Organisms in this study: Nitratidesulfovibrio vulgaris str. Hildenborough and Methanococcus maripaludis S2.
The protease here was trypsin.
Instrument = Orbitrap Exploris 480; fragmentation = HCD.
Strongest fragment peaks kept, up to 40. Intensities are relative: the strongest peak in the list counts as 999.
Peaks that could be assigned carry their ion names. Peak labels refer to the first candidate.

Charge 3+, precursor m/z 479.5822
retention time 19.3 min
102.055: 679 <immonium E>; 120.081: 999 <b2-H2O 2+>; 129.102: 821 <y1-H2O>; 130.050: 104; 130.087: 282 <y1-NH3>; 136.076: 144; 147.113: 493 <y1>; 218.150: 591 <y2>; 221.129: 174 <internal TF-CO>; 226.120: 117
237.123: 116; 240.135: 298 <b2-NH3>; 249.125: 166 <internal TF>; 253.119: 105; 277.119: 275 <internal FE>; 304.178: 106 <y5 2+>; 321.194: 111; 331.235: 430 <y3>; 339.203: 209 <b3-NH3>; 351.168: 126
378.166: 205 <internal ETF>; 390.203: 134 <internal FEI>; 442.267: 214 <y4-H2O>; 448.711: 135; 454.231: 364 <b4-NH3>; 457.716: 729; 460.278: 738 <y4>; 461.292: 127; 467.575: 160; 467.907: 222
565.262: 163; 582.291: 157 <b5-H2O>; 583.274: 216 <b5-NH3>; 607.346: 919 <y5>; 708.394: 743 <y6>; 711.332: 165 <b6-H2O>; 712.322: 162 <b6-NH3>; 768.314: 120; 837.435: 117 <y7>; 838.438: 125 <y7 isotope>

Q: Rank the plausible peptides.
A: QKVDEETFEIAK
Assignment confidence: 0.99

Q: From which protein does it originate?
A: Aspartate--tRNA(Asp/Asn) ligase (aspS, Q6LWU0, Methanococcus maripaludis), residues 59 to 70.

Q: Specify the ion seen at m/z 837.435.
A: m/z 837.435 = y7; the last 7 residues (ETFEIAK), charge 1+.